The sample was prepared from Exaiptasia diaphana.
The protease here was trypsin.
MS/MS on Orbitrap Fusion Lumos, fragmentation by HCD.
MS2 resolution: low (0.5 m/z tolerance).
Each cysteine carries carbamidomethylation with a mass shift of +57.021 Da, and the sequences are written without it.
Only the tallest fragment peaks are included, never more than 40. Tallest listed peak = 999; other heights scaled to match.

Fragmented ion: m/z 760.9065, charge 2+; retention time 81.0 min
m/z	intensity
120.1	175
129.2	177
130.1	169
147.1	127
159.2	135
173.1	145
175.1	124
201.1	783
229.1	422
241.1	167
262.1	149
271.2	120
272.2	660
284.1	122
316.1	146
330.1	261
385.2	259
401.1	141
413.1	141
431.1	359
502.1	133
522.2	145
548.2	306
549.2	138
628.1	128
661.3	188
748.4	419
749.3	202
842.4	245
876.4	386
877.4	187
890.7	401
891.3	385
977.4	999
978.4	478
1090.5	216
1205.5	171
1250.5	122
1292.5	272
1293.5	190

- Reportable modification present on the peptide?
  Nope.

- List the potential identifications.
  1. DISDITQSIYIPR: very strong, 99%

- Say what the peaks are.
  y1 at 175.1 | a2 at 201.1 | b2 at 229.1 | y2 at 272.2 | b3 at 316.1 | y3 at 385.2 | b4-H2O at 413.1 | b4 at 431.1 | y4 at 548.2 | y4 M+1 at 549.2 | y5 at 661.3 | y6 at 748.4 | y6 M+1 at 749.3 | y7 at 876.4 | y7 M+1 at 877.4 | y8 at 977.4 | y8 M+1 at 978.4 | y9 at 1090.5 | y10 at 1205.5 | y11 at 1292.5 | y11 M+1 at 1293.5

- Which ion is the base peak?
  m/z 977.4 is labelled y8, which refers to the last 8 residues (TQSIYIPR), charge 1+.